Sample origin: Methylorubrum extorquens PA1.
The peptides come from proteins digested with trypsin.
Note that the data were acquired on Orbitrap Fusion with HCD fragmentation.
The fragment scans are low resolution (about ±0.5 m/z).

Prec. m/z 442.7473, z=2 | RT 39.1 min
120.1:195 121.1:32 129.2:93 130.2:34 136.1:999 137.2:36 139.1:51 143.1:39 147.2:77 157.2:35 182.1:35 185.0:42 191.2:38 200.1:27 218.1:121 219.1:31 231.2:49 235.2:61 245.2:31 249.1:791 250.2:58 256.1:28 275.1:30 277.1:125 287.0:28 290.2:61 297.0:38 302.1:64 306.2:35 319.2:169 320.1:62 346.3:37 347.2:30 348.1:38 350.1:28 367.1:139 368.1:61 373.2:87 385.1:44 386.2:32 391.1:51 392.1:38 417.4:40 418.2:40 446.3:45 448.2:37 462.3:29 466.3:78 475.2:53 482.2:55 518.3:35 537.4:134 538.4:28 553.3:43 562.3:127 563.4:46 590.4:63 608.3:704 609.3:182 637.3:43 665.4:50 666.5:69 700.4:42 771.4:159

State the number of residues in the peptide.
8 residues.

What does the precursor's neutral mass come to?
M = (m/z − 1.00728) × 2 = 883.480 Da.

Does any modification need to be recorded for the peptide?
No.

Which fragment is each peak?
  136.1 Y immonium
  249.1 a2
  608.3 y6
  120.1 F immonium
  609.3 y6 13C
  319.2 y3
  771.4 y7
  537.4 y5
  277.1 b2
  218.1 y2
  129.2 y1-H2O
  466.3 y4
  147.2 y1
  302.1 y3-NH3
  590.4 y6-H2O
  348.1 b3
  538.4 y5 13C
  200.1 y2-H2O

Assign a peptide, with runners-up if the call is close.
LYAAFTAK (confidence 99%)

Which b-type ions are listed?
b2 and b3.